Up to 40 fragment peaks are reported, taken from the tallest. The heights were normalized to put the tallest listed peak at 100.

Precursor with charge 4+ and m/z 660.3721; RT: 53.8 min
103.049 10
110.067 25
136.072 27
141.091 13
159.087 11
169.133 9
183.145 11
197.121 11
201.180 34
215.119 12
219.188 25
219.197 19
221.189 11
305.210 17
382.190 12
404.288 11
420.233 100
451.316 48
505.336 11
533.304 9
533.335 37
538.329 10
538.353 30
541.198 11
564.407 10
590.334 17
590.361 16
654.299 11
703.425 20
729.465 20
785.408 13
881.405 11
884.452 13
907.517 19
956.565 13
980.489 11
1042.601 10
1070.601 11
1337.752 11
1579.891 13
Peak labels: 305.21 -> cleaved tag | 382.19 -> PFH internal | 420.23 -> b1 | 451.32 -> y1 | 505.34 -> a2 | 538.35 -> y2 | 956.57 -> b6 | 1042.60 -> y6-NH3 | 1337.75 -> b9 | 1579.89 -> b11
Top hit: [iTRAQ8plex]-DIPVVQPFHLELNFFSK[iTRAQ8plex]
Assignment confidence: 90%
Modifications: an iTRAQ 8-plex tag on the N-terminus and an iTRAQ 8-plex tag on K17
Bonds covered: 6 of 16
Residues whose order the peaks leave open: I2-Q6, P7-H9, L10-E11, L12-F15

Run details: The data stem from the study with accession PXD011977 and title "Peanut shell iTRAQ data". Sampled organism(s): Arachis hypogaea. Digestion: trypsin. These spectra were measured on TripleTOF 5600.